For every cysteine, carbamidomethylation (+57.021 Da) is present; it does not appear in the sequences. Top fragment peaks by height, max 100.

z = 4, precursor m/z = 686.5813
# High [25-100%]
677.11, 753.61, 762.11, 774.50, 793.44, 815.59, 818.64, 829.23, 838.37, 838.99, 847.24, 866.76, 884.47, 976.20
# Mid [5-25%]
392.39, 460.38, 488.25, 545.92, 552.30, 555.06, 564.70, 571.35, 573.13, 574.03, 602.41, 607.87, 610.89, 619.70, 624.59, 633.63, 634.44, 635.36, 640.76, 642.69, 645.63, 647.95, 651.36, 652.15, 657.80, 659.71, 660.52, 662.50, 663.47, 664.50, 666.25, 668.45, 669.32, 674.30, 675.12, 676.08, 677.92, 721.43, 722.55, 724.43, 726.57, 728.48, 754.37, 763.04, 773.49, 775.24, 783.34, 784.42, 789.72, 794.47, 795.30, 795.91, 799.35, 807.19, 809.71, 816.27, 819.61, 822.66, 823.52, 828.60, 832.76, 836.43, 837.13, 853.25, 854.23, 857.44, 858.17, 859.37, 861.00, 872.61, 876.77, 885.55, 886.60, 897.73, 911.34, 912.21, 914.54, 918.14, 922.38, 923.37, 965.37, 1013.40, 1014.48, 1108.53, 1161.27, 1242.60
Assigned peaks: 552.30 is y4; 793.44 is y6 +LQ; 922.38 is y7 +E; 1108.53 is y9 +GE; 965.37 is b8; 726.57 is b12^2; 762.11 is b13^2 +A; 818.64 is b14^2 +I; 847.24 is b15^2 +G; 976.20 is b17^2 +EE; 1161.27 is b20^2 +LQE; 774.50 is b20^3; 1242.60 is b21^2 +Y; 866.76 is b22^3 +L; 794.47 is y6 M+1; 923.37 is y7 M+1
Suggested sequence: HIDTAYTYKNEDAIGEELQEYLK - 99%
Mods: none | Chemical formula: C122H183N29O43 | Explained intensity: 27% | Backbone bonds with an ion: 11 of 22 | Residues the ladder does not order: H1-Y8, K9-D12, L18-Q19

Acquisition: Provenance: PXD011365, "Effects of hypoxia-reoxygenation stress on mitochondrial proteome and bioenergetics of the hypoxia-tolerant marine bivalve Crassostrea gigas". The material is from Magallana gigas. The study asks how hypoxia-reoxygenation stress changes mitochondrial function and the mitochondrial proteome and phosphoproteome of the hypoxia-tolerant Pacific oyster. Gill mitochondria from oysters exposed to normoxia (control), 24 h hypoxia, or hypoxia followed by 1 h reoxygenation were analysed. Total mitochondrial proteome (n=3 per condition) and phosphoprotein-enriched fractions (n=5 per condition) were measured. The sample: material: gill mitochondria; extract: phosphoprotein-enriched mitochondrial proteins. Proteolytic enzyme: trypsin. Fragment tolerance: 0.5 m/z.